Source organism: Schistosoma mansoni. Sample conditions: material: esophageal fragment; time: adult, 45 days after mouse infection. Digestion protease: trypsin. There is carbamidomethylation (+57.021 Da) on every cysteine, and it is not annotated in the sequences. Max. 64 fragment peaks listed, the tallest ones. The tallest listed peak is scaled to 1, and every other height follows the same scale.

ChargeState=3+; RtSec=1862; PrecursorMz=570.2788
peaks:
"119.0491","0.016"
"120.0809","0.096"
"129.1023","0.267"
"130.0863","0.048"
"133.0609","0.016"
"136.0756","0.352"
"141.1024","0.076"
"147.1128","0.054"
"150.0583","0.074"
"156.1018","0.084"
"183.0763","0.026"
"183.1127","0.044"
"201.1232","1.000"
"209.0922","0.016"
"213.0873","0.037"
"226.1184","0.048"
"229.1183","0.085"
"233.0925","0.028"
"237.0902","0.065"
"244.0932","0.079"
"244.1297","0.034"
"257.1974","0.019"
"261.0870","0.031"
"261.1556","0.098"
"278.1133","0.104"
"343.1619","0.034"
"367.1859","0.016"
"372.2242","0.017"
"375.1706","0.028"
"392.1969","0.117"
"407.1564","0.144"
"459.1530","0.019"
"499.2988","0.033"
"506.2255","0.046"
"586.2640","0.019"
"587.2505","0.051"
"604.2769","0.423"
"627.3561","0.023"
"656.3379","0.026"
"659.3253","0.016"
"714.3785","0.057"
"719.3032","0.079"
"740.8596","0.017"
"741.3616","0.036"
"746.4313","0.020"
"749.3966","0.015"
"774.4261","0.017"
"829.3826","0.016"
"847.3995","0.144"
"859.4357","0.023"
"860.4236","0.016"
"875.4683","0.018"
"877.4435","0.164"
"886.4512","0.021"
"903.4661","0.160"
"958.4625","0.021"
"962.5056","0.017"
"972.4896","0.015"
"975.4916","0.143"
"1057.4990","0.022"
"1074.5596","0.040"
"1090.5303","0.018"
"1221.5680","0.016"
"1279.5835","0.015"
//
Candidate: DIYNEVKKDPDMNK
How sure: very strong
Other candidates: none
Share of listed intensity explained: 72%
Bond coverage: 10 of 13
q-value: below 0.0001
Assignments: y1 147.1128 | y2 261.1556 | y3 392.1969 | y5 604.2769 | y6 719.3032 | y7 847.3995 | y8 975.4916 | y9 1074.5596 | y12^2+ 740.8596 | b2 229.1183 | b4 506.2255 | b11^2+ 659.3253 | y1-H2O 129.1023 | y1-NH3 130.0863 | y2-NH3 244.1297 | y3-NH3 375.1706 | y5-H2O 586.2640 | y5-NH3 587.2505 | y7-H2O 829.3826 | y8-NH3 958.4625 | a2 201.1232 | int DP 213.0873 | int NE 244.0932 | int KK 257.1974 | int YN 278.1133 | int NEV 343.1619 | int KKD 372.2242 | int YNE 407.1564 | int DPDM 459.1530 | Y immonium 136.0756